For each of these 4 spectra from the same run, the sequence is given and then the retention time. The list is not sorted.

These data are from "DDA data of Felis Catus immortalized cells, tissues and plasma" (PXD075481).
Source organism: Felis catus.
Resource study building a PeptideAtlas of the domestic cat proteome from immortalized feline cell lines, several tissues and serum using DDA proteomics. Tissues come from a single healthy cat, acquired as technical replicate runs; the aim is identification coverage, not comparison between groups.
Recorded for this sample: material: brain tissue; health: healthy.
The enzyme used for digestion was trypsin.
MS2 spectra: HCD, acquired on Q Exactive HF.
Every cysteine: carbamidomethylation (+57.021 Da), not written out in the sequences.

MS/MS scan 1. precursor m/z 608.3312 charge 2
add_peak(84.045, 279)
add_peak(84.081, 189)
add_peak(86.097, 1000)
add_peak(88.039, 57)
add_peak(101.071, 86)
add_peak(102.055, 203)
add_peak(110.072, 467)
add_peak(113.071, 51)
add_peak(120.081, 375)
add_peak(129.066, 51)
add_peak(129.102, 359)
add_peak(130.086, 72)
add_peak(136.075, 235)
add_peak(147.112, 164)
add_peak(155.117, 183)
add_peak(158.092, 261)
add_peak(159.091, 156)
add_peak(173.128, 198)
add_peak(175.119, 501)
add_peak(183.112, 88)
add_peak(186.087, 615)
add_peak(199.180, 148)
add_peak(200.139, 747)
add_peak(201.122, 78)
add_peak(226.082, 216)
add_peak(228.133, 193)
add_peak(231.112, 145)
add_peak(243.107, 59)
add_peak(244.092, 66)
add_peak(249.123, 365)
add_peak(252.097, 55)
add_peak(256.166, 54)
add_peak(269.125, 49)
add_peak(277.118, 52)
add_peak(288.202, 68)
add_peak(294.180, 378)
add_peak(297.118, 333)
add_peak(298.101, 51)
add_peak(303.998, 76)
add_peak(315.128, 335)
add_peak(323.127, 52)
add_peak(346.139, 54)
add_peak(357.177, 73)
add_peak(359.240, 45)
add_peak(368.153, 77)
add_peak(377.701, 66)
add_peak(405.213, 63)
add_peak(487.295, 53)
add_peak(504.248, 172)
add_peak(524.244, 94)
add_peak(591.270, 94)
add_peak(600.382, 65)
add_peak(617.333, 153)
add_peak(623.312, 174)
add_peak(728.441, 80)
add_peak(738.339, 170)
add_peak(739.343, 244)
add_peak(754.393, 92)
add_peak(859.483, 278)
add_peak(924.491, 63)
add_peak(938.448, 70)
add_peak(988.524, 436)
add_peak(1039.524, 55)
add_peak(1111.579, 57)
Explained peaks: immonium E-H2O = 84.045, immonium L/I = 86.097, immonium Q = 101.071, immonium E = 102.055, y1-NH3 = 158.092, y1 = 175.119, a2 = 200.139, b2 = 228.133, y2 = 288.202, b3 = 357.177, y3 = 359.240, y4 = 487.295, y5 = 600.382, y6 = 728.441, y7 = 859.483, y8 = 988.524
Call: NIEMQLQAIR
Confidence in the match: firm, 99%
Lower-ranked matches: n/a
RT (min): 67.1

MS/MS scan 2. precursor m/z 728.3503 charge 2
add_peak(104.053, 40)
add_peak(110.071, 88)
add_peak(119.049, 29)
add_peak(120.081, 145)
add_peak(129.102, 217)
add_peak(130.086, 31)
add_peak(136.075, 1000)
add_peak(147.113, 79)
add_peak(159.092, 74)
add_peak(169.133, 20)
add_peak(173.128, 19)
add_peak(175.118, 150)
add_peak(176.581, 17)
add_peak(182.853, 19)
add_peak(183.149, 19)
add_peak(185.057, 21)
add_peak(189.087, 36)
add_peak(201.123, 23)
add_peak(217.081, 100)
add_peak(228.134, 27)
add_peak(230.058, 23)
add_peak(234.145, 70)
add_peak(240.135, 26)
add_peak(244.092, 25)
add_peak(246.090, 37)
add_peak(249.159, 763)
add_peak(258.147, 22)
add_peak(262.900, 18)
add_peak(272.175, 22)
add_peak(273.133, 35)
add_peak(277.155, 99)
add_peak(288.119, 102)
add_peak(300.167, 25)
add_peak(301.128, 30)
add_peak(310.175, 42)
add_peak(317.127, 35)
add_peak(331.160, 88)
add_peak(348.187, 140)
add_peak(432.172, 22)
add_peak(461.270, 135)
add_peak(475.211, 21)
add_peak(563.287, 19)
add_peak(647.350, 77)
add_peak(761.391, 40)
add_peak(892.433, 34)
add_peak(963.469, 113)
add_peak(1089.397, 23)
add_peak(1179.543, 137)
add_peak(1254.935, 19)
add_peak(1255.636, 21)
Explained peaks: immonium M = 104.053, y1-H2O = 129.102, y1-NH3 = 130.086, immonium Y = 136.075, y1 = 147.113, immonium W = 159.092, internal IS-CO = 173.128, internal SE-CO = 189.087, internal IS = 201.123, internal SE = 217.081, internal LN = 228.134, y2 = 234.145, internal MN = 246.090, a2 = 249.159, internal WL-CO = 272.175, internal NW-CO = 273.133, b2 = 277.155, internal SEA = 288.119, internal WL = 300.167, internal NW = 301.128, internal AMN = 317.127, y3-NH3 = 331.160, y3 = 348.187, internal MNW = 432.172, y4 = 461.270, y5 = 647.350, y6 = 761.391, y7 = 892.433, y8 = 963.469, y10 = 1179.543
Call: YISEAMNWLNSK
Confidence in the match: firm, 99%
Lower-ranked matches: n/a
RT (min): 83.1

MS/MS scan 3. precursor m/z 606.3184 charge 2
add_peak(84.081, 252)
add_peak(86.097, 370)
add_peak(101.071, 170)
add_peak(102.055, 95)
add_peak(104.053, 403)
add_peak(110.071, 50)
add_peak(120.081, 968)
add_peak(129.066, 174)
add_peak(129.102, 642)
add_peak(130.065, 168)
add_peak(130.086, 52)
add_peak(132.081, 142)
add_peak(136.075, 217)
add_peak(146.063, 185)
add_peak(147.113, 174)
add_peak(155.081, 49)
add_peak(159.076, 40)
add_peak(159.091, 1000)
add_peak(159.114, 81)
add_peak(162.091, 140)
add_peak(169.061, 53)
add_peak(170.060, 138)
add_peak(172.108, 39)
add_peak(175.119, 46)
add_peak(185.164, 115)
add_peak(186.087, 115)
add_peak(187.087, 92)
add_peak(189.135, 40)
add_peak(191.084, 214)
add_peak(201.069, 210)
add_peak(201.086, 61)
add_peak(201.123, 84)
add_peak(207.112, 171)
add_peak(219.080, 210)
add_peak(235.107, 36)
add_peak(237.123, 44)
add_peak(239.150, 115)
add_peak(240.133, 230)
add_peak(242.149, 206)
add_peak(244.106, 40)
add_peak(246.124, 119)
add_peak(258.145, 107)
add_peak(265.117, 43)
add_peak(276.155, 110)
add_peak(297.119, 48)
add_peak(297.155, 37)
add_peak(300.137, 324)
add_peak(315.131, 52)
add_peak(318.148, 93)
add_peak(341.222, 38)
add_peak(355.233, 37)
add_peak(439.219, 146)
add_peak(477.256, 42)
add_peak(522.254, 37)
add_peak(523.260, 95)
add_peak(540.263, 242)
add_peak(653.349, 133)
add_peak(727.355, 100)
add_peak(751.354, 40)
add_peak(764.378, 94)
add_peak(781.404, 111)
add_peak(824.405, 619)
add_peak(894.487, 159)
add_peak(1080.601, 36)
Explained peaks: immonium K-NH3 = 84.081, immonium L/I = 86.097, immonium Q = 101.071, immonium E = 102.055, immonium M = 104.053, y1-H2O = 129.102, y1-NH3 = 130.086, immonium Y = 136.075, y1 = 147.113, a2 = 191.084, b2-H2O = 201.069, b2 = 219.080, y2-H2O = 258.145, y2 = 276.155, b3-H2O = 300.137, b3 = 318.148, internal LQI = 355.233, y3 = 439.219, y4-H2O = 522.254, y4 = 540.263, y5 = 653.349, y6-NH3 = 764.378, y6 = 781.404, y7 = 894.487, y9 = 1080.601
Call: MSVLQITYEK
Confidence in the match: firm, 99%
Lower-ranked matches: n/a
RT (min): 65.6

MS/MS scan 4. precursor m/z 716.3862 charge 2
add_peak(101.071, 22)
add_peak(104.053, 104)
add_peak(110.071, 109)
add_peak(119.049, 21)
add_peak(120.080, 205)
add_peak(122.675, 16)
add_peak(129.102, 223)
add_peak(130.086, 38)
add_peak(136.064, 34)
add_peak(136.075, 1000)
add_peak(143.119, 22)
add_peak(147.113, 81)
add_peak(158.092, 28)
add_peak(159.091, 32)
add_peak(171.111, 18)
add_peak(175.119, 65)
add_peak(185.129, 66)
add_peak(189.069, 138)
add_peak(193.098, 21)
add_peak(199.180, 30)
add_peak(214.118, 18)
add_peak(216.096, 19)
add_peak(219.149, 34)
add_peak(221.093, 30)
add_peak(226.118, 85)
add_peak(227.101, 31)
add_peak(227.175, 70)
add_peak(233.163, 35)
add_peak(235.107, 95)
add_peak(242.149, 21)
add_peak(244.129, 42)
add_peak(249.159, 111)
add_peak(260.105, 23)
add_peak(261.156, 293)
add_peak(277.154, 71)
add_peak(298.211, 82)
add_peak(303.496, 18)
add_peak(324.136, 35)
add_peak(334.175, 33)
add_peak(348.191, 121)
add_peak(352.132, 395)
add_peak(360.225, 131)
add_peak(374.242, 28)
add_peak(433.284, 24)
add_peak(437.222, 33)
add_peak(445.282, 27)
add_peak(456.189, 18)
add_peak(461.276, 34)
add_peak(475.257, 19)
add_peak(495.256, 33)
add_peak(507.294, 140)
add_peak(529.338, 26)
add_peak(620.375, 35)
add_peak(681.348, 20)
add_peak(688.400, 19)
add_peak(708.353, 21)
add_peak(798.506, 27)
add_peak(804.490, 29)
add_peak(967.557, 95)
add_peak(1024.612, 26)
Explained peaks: immonium M = 104.053, immonium F = 120.080, y1-H2O = 129.102, y1-NH3 = 130.086, immonium Y = 136.075, y1 = 147.113, internal AL = 185.129, b2 = 189.069, internal GY-CO = 193.098, internal LL-CO = 199.180, internal VN = 214.118, internal GY = 221.093, internal LL = 227.175, internal YA = 235.107, y2-NH3 = 244.129, internal YI-CO = 249.159, y2 = 261.156, internal YI = 277.154, internal ALL = 298.211, a3 = 324.136, internal GYI = 334.175, internal IYA = 348.191, b3 = 352.132, y3 = 360.225, internal LLF = 374.242, internal ALLF = 445.282, internal IYAL = 461.276, y4 = 507.294, y5 = 620.375, y7 = 804.490, y8 = 967.557
Call: MGYIYALLFVNK
Confidence in the match: firm, 99%
Lower-ranked matches: n/a
RT (min): 121.8